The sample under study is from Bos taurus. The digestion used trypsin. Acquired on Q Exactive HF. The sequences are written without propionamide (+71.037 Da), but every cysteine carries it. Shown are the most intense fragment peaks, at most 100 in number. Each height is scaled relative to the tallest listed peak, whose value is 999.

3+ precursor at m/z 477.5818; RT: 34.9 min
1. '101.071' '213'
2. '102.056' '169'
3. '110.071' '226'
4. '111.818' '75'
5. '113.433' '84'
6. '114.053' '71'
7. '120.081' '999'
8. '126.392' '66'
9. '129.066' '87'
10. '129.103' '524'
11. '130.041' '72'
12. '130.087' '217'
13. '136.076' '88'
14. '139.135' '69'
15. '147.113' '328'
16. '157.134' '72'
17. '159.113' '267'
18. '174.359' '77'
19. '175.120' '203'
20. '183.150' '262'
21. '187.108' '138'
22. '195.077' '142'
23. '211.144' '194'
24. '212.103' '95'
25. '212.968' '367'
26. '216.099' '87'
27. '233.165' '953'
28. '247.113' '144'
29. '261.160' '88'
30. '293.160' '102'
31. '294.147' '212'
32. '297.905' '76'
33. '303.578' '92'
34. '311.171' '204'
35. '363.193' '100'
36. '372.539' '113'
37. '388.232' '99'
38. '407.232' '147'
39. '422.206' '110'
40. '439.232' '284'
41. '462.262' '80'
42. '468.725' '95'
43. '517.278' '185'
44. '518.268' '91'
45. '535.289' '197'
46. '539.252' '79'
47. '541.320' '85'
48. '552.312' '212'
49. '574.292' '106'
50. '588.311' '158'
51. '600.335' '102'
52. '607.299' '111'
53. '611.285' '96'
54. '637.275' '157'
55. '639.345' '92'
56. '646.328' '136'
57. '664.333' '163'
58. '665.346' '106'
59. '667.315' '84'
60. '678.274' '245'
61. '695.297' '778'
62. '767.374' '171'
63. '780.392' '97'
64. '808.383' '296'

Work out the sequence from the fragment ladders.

The precursor, m/z 477.5818 with charge state 3+, has neutral mass 1429.724 Da.

We read the y series from the C-terminus, starting from water plus a proton (19.018):
y1 147.113: +128.095 = K
y2 294.147: +147.034 = M(+15.99)
y3 407.232: +113.085 = L/I
y4 535.289: +128.057 = Q
y5 664.333: +129.044 = E
Taking the last y ion from MH+ leaves 766.40 = a gap (residues unknown)

Reading from the N-terminal end, the b series starts at a proton (1.007):
b2 212.103: +211.096 = a gap that could be N + P
b3 311.171: +99.068 = V
b4 439.232: +128.061 = Q
b5 552.312: +113.080 = L/I
b6 639.345: +87.033 = S

Across the two ladders, b 639.345 to the complement of y 664.333: 128.06 = Q

Sequence with mass gaps: [gap 211.096]VQLSQEQLM[+15.9949]K. Read L as L or I.

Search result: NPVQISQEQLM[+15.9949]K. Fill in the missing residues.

211.096 Da is NP, whose residues add up to 211.096.
Whole peptide: calculated 1429.724 Da, measured 1429.724.

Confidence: firm
Identified fragments:
101.07: imm Q
102.06: imm E
129.10: y1-H2O
130.09: y1-NH3
147.11: y1
195.08: b2-NH3
212.10: b2
293.16: b3-H2O
294.15: y2
311.17: b3
407.23: y3
422.21: b4-NH3
439.23: b4
517.28: y4-H2O
518.27: y4-NH3
535.29: y4
552.31: b5
600.34: y5-CH4SO
639.35: b6
646.33: y5-H2O
664.33: y5